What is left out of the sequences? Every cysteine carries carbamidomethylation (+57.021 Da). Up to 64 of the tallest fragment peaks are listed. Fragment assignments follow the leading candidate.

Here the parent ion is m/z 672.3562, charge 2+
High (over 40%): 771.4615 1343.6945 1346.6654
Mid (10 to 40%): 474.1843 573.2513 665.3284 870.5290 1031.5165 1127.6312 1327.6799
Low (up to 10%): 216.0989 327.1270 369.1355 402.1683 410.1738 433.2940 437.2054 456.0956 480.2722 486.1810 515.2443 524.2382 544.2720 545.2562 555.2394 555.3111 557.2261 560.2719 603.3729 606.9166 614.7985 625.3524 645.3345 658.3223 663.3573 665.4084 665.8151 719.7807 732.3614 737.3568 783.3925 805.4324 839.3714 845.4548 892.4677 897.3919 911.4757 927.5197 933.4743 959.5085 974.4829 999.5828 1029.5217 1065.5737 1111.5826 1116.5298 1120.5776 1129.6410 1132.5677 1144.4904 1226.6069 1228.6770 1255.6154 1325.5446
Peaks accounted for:
* 327.1270 = b3-H2O
* 474.1843 = b4
* 545.2562 = a5
* 555.2394 = b5-H2O
* 555.3111 = y9-H2O(2+)
* 573.2513 = b5
* 663.3573 = prec-H2O(2+)
* 771.4615 = y6
* 783.3925 = b7
* 870.5290 = y7
* 999.5828 = y8
* 1127.6312 = y9
* 1228.6770 = y10
Candidate sequences:
1) DTQEVPLEKAK(+86.04) | weak
2) DTQEVPLEK(+86.04)AK | weak
The site of the modification is ambiguous.

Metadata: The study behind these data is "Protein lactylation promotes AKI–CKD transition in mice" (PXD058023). The sample was sourced from Mus musculus. Experimental condition: material: kidney. Protease for the digest: trypsin. Data acquired on timsTOF Pro. Where isotope peaks gave a fragment's charge, it was converted to its singly charged m/z.